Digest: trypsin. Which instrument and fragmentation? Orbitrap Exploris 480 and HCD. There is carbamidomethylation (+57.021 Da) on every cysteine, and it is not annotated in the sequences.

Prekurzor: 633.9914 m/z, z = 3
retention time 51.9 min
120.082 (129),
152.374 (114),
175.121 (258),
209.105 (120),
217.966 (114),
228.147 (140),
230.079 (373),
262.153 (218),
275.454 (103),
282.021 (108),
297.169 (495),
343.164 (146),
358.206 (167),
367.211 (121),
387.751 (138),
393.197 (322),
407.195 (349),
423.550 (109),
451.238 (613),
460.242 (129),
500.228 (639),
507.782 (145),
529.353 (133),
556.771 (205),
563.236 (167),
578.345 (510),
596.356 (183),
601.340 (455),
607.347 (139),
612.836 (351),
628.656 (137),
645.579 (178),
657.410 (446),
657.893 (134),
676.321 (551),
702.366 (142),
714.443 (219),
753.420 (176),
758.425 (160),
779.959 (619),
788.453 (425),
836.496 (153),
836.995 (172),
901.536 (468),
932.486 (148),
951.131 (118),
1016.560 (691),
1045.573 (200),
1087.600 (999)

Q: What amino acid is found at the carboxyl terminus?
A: That is arginine (R).

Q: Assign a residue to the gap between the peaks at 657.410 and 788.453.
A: The peaks are 131.043 apart, matching methionine (M) with residue mass 131.040.

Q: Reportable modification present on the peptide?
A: Yes. Present: phosphorylation on S3.

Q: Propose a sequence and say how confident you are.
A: RAS(+79.97)PALHADLMQQLLR
Reliability: 99%

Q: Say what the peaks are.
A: 175.121 y1; 209.105 int HA; 228.147 b2; 297.169 b3-H3PO4; 358.206 b7-H3PO4++; 407.195 b7++; 451.238 b9-H3PO4++; 500.228 b9++; 507.782 b10-H3PO4++; 529.353 y4; 556.771 b10++; 563.236 b5; 578.345 b6-H3PO4; 601.340 p-H3PO4+++; 612.836 y10++; 657.410 y5; 676.321 b6; 753.420 y13++; 788.453 y6; 901.536 y7; 1016.560 y8; 1087.600 y9